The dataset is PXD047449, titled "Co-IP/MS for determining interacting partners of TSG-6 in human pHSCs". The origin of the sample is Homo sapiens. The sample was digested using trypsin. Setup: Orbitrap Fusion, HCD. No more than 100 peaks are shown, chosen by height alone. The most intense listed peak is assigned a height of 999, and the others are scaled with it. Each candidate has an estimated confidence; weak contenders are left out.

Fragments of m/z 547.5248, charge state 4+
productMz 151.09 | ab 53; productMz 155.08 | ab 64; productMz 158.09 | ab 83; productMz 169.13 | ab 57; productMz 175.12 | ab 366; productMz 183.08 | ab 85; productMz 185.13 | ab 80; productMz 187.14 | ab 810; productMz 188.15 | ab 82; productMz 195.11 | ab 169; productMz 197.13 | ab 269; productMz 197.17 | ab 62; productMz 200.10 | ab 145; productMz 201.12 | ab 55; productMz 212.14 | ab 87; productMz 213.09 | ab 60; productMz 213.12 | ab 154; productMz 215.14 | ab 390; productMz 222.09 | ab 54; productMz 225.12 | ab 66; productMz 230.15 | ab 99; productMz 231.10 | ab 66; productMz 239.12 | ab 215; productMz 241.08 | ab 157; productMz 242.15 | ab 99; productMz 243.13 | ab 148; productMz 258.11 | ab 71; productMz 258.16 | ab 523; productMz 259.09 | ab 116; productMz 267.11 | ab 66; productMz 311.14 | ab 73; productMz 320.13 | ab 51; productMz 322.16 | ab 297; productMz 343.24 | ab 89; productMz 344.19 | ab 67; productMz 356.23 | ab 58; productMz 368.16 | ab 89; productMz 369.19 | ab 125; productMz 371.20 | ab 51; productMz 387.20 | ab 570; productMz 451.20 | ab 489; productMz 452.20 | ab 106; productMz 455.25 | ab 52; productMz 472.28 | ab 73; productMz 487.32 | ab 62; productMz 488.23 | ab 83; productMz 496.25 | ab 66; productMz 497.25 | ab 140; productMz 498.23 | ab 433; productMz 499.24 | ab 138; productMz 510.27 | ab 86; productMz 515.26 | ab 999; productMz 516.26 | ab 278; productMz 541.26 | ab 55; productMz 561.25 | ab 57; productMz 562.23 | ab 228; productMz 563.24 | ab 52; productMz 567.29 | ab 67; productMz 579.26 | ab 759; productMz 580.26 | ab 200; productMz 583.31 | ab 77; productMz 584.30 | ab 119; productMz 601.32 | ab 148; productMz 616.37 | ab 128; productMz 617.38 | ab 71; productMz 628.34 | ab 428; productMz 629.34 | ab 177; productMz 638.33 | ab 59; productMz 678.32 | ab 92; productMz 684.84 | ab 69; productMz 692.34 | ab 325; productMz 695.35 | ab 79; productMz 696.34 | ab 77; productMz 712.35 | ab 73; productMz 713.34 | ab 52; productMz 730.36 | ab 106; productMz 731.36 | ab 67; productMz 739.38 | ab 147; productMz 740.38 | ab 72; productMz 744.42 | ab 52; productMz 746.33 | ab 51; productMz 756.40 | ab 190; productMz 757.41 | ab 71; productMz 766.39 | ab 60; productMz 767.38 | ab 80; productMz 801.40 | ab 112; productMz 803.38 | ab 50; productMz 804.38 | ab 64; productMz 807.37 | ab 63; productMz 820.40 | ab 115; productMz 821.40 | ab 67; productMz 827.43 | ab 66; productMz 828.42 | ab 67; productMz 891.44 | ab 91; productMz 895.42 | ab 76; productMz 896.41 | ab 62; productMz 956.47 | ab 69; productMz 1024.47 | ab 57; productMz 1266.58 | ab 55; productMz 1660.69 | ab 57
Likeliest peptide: KTLEEEAKTHEAQIQEM(ox)R - 0.99
Mods: oxidation on M17
Formula: C90H151N27O34S
Calculated mass: 2186.0637 Da
Error: +2.9 ppm
Matched intensity: 56%
Protein match: Myosin-9 (MYH9, P35579)
Protein's organism: Homo sapiens
Observed mass: 2186.070 Da
Order not fixed by the main ion series: K1-T2, K8-T9
Annotated peaks:
  158.09 y1-NH3
  175.12 y1
  212.14 b2-H2O
  213.12 b2-NH3
  230.15 b2
  258.16 y2-CH4SO
  322.16 y2
  343.24 b3
  344.19 b9+++
  368.16 int(THE)
  371.20 int(IQE)
  387.20 y3-CH4SO
  451.20 y3
  452.20 y3 iso1
  455.25 b4-NH3
  472.28 b4
  496.25 int(KTHE)
  515.26 y4-CH4SO
  516.26 y4-CH4SO iso1
  561.25 y4-H2O
  562.23 y4-NH3
  563.24 y4-NH3 iso1
  579.26 y4
  580.26 y4 iso1
  583.31 b5-H2O
  584.30 b10++
  601.32 b5
  628.34 y5-CH4SO
  684.84 y11-H2O++
  692.34 y5
  712.35 b6-H2O
  713.34 b6-NH3
  730.36 b6
  731.36 b6 iso1
  739.38 b13-H2O++
  756.40 y6-CH4SO
  757.41 y6-CH4SO iso1
  801.40 b7
  803.38 y6-NH3
  820.40 y6
  821.40 y6 iso1
  891.44 y7